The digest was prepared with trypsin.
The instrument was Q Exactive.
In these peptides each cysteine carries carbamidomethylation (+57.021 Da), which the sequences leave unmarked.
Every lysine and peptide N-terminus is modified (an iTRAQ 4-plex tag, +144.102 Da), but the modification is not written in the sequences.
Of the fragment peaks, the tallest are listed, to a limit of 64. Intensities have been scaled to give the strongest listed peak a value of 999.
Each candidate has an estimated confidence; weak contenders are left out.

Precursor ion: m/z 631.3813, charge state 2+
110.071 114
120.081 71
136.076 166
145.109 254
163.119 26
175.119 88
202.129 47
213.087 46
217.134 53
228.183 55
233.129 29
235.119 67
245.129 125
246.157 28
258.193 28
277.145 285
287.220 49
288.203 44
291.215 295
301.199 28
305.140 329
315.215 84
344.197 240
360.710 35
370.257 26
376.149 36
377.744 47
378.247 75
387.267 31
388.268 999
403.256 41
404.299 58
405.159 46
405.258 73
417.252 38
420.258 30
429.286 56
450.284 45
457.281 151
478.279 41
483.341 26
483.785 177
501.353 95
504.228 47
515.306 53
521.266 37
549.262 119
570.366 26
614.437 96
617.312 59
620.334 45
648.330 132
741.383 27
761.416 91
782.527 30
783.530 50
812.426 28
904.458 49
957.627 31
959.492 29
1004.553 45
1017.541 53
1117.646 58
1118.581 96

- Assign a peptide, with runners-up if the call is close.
    DSLSTLIPK (fairly confident)

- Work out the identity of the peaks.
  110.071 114 unknown
120.081 71 unknown
136.076 166 unknown
145.109 254 tag ion
163.119 26 unknown
175.119 88 unknown
202.129 47 unknown
213.087 46 unknown
217.134 53 unknown
228.183 55 unknown
233.129 29 unknown
235.119 67 unknown
245.129 125 unknown
246.157 28 unknown
258.193 28 unknown
277.145 285 unknown
287.220 49 unknown
288.203 44 unknown
291.215 295 y1
301.199 28 unknown
305.140 329 unknown
315.215 84 unknown
344.197 240 unknown
360.710 35 unknown
370.257 26 y2-H2O
376.149 36 unknown
377.744 47 unknown
378.247 75 unknown
387.267 31 unknown
388.268 999 y2
403.256 41 unknown
404.299 58 unknown
405.159 46 unknown
405.258 73 unknown
417.252 38 unknown
420.258 30 unknown
429.286 56 unknown
450.284 45 unknown
457.281 151 unknown
478.279 41 unknown
483.341 26 y3-H2O
483.785 177 unknown
501.353 95 y3
504.228 47 unknown
515.306 53 unknown
521.266 37 unknown
549.262 119 unknown
570.366 26 unknown
614.437 96 y4
617.312 59 unknown
620.334 45 a5
648.330 132 b5
741.383 27 unknown
761.416 91 b6
782.527 30 unknown
783.530 50 unknown
812.426 28 unknown
904.458 49 unknown
957.627 31 unknown
959.492 29 unknown
1004.553 45 unknown
1017.541 53 unknown
1117.646 58 unknown
1118.581 96 unknown

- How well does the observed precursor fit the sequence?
  A theoretical m/z of 631.3839 puts the error at -4.2 ppm.

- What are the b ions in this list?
  b5 and b6.

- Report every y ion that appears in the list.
  y1, y2, y3 and y4.

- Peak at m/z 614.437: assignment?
  m/z 614.437 is y4: the last 4 residues (LIPK), charge 1+.